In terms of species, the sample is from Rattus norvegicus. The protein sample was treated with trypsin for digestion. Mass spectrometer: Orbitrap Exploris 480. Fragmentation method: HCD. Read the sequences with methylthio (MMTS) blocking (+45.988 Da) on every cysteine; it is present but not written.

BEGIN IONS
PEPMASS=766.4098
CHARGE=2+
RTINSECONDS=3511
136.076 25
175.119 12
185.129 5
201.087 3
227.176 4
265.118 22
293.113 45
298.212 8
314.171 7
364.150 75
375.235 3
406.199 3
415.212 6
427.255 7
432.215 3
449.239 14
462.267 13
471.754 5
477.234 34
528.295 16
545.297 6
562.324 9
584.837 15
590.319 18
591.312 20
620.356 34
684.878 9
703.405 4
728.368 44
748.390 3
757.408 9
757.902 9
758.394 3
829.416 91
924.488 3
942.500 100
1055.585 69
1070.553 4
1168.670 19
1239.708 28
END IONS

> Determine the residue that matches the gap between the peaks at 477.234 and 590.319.
The spacing comes out at 113.085. That corresponds to leucine or isoleucine (L/I), residue mass 113.084.

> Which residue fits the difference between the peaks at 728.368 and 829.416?
gap=101.048; residue=threonine (T); residue mass=101.048

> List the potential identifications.
1. YEALLLTHESSIR, probability 99%

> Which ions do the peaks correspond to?
136.076: imm Y | 175.119: y1 | 185.129: int AL | 201.087: int EA | 227.176: int LL | 265.118: a2 | 293.113: b2 | 298.212: int ALL | 314.171: int EAL | 364.150: b3 | 375.235: y3 | 415.212: y7^2 | 427.255: int EALL | 449.239: a4 | 462.267: y4 | 471.754: y8^2 | 477.234: b4 | 528.295: y9^2 | 562.324: a5 | 584.837: y10^2 | 590.319: b5 | 591.312: y5 | 620.356: y11^2 | 684.878: y12^2 | 703.405: b6 | 728.368: y6 | 757.408: precursor-18^2 | 757.902: precursor-17^2 | 829.416: y7 | 924.488: y8-18 | 942.500: y8 | 1055.585: y9 | 1070.553: b9 | 1168.670: y10 | 1239.708: y11

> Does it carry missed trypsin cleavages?
No.

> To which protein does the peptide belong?
Fibrinogen gamma chain (Fgg, P02680), residues 122 to 134.

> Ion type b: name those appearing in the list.
b2, b3, b4, b5, b6 and b9.